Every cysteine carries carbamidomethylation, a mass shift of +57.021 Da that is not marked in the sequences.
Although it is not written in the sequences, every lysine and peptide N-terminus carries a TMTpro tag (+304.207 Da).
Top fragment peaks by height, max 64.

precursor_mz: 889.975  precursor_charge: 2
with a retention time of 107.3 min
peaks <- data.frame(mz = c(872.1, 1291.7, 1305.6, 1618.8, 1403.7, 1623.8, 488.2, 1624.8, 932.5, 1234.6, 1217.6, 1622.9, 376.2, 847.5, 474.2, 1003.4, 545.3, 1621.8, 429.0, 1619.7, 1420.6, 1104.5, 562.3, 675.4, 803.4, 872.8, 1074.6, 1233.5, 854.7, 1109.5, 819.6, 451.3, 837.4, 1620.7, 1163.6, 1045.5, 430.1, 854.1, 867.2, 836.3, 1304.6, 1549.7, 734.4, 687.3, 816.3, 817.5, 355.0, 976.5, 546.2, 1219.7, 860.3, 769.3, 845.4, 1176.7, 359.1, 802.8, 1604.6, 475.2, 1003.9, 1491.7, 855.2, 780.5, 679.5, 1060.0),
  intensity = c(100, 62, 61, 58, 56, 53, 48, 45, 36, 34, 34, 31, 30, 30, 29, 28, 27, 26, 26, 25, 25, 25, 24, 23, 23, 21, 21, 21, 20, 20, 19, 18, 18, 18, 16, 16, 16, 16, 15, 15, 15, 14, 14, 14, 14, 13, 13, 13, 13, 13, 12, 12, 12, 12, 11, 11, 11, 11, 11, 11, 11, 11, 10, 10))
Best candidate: AWLQELMDEAIR [almost certain]
Cleavages seen: 10 of 11
Source protein: Uncharacterized protein (KY5_0425, A0A291Q1P0)
Residues: 313-324
Species: Streptomyces formicae
Order not shown by the fragments: I11-R12
What each peak is: y3 359.1, y4 488.2, y6 734.4, y7 847.5, y8 976.5, y9 1104.5, y10 1217.6, y11 1403.7, b1 376.2, b2 562.3, b3 675.4, b4 803.4, b5 932.5, b6 1045.5, b7 1176.7, b8 1291.7, b9 1420.6, b10 1491.7

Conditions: organism=Streptomyces formicae. Sample conditions: material: whole-cell biomass; medium: SFM agar; time: 5 days growth. Enzymatic digestion was performed using trypsin. Spectra were acquired by CID fragmentation; the instrument was Orbitrap Eclipse. The fragment scans are low resolution (about ±0.5 m/z).